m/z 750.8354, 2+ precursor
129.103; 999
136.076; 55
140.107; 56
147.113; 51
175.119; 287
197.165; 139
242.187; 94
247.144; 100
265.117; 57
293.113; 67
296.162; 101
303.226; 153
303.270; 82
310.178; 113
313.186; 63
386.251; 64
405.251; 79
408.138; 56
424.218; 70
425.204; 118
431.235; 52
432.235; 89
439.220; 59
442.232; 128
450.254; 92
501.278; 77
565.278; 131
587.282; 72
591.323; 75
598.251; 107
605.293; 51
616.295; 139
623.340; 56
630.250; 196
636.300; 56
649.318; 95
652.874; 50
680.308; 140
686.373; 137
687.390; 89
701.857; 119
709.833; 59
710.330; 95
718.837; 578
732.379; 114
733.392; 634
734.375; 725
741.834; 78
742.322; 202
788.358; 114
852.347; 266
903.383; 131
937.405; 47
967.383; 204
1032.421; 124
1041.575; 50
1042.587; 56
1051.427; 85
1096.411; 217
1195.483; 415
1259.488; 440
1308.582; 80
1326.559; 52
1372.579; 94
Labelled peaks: y1 = 175.119; y3 = 450.254; y4 = 565.278; y5 = 680.308; y7 = 852.347; y8 = 967.383; y10 = 1259.488; y10^2+ = 630.250; y11 = 1372.579; b2 = 242.187; b3 = 405.251; b5 = 649.318; b9 = 1051.427; b11 = 1326.559; y3-64 = 386.251; y4-64 = 501.278; y7-64 = 788.358; y8-64 = 903.383; y9-64 = 1032.421; y10-64^2+ = 598.251; y11-64 = 1308.582; precursor-64^2+ = 718.837; precursor-18^2+ = 741.834; precursor-17^2+ = 742.322; Y immonium = 136.076
Putative IDs:
1) KIYEDGDDDM(+15.99)KR: 99%
Molecular formula: C61H97N17O25S; Calculated monoisotopic mass: 1499.6562 Da; Precursor mass error: +0.0 ppm; Matched intensity: 40%; Backbone bonds with an ion: 9 of 11; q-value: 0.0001; Protein's organism: Homo sapiens

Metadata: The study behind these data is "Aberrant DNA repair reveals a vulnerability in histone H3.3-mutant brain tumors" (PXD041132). Species of origin: Homo sapiens. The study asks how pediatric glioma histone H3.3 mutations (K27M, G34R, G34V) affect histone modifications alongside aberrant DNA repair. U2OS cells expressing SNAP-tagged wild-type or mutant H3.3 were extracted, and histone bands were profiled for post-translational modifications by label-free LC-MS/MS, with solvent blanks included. Sample conditions: strain: U2OS; material: cells (histone gel bands from total extract). Peptides were produced with trypsin as the protease. The fragmentation method was HCD, and the measurements were made on Q Exactive HF.